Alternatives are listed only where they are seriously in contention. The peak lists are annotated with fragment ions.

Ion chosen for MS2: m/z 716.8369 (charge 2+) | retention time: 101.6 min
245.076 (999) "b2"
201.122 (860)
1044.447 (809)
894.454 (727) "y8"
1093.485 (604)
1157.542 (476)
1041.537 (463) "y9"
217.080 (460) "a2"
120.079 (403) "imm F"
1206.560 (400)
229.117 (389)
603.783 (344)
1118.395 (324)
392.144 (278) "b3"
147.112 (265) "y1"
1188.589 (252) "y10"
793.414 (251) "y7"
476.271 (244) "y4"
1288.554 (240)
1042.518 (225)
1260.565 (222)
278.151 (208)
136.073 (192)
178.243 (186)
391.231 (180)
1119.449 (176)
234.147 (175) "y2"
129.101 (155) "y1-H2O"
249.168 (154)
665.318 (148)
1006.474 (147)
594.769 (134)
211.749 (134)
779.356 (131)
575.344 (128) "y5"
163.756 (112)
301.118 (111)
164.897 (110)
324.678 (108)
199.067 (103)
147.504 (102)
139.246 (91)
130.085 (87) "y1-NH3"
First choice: DEFFTSMVLESK (99%)
PTMs: none
Calculated monoisotopic mass: 1431.6592 Da
Precursor mass error: +0.0 ppm
Cleavages seen: 8 of 11
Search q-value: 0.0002
Order not shown by the fragments: D1-E2, S6-M7, L9-E10

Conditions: Peptides were produced with trypsin as the protease. Fragmented using HCD.